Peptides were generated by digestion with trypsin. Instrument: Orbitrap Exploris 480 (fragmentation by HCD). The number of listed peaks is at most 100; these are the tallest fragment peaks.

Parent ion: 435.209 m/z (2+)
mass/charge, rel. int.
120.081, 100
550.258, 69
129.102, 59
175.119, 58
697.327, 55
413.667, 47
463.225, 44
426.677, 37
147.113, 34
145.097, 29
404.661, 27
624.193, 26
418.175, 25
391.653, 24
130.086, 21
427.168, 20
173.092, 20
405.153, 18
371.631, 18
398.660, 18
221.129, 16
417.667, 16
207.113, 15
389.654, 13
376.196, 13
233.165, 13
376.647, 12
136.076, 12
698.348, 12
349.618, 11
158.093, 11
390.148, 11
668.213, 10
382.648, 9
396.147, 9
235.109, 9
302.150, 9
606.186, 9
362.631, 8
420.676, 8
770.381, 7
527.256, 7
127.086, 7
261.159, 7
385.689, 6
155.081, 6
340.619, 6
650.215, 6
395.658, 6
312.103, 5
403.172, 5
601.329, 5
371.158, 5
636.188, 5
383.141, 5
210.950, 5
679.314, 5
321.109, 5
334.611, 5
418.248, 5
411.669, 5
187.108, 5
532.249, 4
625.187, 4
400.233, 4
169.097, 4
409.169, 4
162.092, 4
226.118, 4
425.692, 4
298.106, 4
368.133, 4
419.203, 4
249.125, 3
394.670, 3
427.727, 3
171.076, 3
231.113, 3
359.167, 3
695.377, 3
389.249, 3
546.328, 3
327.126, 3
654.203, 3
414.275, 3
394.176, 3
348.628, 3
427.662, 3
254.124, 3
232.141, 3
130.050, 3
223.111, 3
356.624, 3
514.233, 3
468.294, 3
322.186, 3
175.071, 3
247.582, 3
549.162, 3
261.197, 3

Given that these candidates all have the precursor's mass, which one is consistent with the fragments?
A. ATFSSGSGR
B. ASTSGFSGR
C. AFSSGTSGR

A
How many b and y ions does each candidate match? 7 for A, 2 for B and 2 for C.

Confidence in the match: 0.99
Fragment ions: 175.12 = y(1), 232.14 = y(2), 376.20 = y(4), 463.23 = y(5), 550.26 = y(6), 697.33 = y(7), 173.09 = b(2), 158.09 = y(1)-NH3, 359.17 = y(4)-NH3, 223.11 = y(5)-H2O++, 532.25 = y(6)-H2O, 679.31 = y(7)-H2O, 155.08 = b(2)-H2O, 302.15 = b(3)-H2O, 145.10 = a(2), 120.08 = immonium F